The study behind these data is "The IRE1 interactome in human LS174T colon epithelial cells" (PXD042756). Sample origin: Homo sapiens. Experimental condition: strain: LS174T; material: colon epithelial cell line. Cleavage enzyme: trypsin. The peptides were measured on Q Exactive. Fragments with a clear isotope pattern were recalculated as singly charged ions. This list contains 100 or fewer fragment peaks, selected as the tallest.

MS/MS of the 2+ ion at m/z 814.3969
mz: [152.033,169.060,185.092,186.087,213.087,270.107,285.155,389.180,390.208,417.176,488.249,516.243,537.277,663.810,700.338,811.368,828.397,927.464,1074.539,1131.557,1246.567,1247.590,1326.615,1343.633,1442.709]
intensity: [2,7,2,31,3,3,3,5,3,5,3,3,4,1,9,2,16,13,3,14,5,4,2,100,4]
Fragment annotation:
y3	390.208
y4	537.277
y5	700.338
y6	828.397
y7	927.464
y8	1074.539
y9	1131.557
y11	1343.633
y12	1442.709
b2	186.087
b3	285.155
y6-NH3	811.368
y11-NH3	1326.615
y11-NH3++	663.810
b2-NH3	169.060
PD-CO internal	185.092
PD internal	213.087
PDG internal	270.107
PDGF internal	417.176
PDGFV internal	516.243
Proposed peptides:
  GQVPDGFVQYFTNR - 99%
Precursor mass error: +0.1 ppm
Intensity explained: 92%
Bonds covered: 9 of 13
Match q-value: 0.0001
Protein: Serine/threonine-protein kinase/endoribonuclease IRE2 (ERN2, Q76MJ5)
Precursor neutral mass: 1626.779 Da
Termini: one end was not made by the enzyme
Order not fixed by the main ion series: G1-Q2, P4-D5, T12-R14